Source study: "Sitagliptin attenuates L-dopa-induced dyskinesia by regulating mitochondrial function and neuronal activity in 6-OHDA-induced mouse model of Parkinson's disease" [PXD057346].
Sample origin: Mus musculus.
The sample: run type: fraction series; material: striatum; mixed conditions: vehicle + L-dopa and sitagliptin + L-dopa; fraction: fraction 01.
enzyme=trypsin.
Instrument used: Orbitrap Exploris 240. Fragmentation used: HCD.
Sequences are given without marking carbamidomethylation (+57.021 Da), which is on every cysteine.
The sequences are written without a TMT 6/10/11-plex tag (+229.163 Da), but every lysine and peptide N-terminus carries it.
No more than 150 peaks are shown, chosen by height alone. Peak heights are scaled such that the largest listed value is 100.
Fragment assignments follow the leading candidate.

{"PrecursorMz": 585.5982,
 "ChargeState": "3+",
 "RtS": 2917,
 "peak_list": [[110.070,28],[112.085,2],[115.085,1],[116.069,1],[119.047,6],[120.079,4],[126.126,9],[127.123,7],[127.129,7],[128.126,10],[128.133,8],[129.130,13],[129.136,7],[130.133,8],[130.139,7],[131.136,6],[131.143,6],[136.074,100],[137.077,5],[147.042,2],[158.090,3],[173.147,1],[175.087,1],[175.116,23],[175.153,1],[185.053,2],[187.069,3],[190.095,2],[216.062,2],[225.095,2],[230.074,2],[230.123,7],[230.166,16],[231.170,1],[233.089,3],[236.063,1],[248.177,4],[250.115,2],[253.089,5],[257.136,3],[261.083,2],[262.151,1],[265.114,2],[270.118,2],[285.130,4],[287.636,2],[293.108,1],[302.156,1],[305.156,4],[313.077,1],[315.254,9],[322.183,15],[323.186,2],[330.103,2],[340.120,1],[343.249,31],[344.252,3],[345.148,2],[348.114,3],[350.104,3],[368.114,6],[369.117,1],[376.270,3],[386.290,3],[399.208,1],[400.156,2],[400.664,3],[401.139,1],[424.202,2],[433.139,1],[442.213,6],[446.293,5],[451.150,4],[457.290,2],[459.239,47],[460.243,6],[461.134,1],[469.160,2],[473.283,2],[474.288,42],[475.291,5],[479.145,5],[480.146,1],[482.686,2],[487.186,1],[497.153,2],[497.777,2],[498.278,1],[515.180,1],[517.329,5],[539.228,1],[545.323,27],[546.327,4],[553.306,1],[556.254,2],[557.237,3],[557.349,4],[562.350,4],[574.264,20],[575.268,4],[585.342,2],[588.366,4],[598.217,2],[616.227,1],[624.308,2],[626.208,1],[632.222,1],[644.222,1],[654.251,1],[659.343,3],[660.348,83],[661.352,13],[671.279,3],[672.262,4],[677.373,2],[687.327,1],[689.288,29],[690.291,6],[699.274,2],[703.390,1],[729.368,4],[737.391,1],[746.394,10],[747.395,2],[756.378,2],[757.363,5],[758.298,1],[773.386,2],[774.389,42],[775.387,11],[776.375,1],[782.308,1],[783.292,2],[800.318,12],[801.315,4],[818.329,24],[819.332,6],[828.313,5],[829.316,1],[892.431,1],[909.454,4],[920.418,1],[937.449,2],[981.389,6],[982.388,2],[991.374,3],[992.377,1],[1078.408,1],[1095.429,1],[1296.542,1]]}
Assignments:
175.116 → y1
322.183 → y2
459.239 → y3
230.123 → y3^2
574.264 → y4
287.636 → y4^2
689.288 → y5
345.148 → y5^2
818.329 → y6
981.389 → y7
1095.429 → y8
343.249 → b1
474.288 → b2
545.323 → b3
660.348 → b4
774.389 → b5
937.449 → b6
1296.542 → b9
158.090 → y1-17
305.156 → y2-17
442.213 → y3-17
556.254 → y4-18
557.237 → y4-17
671.279 → y5-18
672.262 → y5-17
800.318 → y6-18
400.664 → y6-18^2
482.686 → y7-17^2
1078.408 → y8-17
756.378 → b5-18
757.363 → b5-17
920.418 → b6-17
315.254 → a1
446.293 → a2
517.329 → a3
746.394 → a5
909.454 → a6
187.069 → internal AD
225.095 → internal DH-28
230.074 → internal DN
253.089 → internal DH
257.136 → internal HF-28
265.114 → internal YE-28
285.130 → internal HF
293.108 → internal YE
368.114 → internal DDH
400.156 → internal DHF
497.153 → internal EDDH
515.180 → internal DDHF
110.070 → H immonium
112.085 → R-17 immonium
120.079 → F immonium
136.074 → Y immonium
230.166 → intact tag
126.126 → reporter ion
127.123 → reporter ion
127.129 → reporter ion
128.126 → reporter ion
128.133 → reporter ion
129.130 → reporter ion
129.136 → reporter ion
130.133 → reporter ion
130.139 → reporter ion
131.136 → reporter ion
131.143 → reporter ion
137.077 → Y immonium 13C
231.170 → intact tag 13C
323.186 → y2 13C
344.252 → b1 13C
369.117 → internal DDH 13C
460.243 → y3 13C
475.291 → b2 13C
546.327 → b3 13C
575.268 → y4 13C
661.352 → b4 13C
690.291 → y5 13C
747.395 → a5 13C
775.387 → b5 13C
801.315 → y6-18 13C
819.332 → y6 13C
982.388 → y7 13C
Proposed peptides:
1) LMADNYEDDHFR, 99%
PTMs: only the fixed ones
Molecular formula: C73[13C]4H112N19[15N]O25S
Explained intensity: 86%
Cleavages seen: 11 of 11
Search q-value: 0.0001
From protein: ELKS/Rab6-interacting/CAST family member 1 (Erc1, Q99MI1)
Position in protein: 986-997
Organism: Mus musculus
Neutral mass: 1753.773 Da
Order taken from the database: none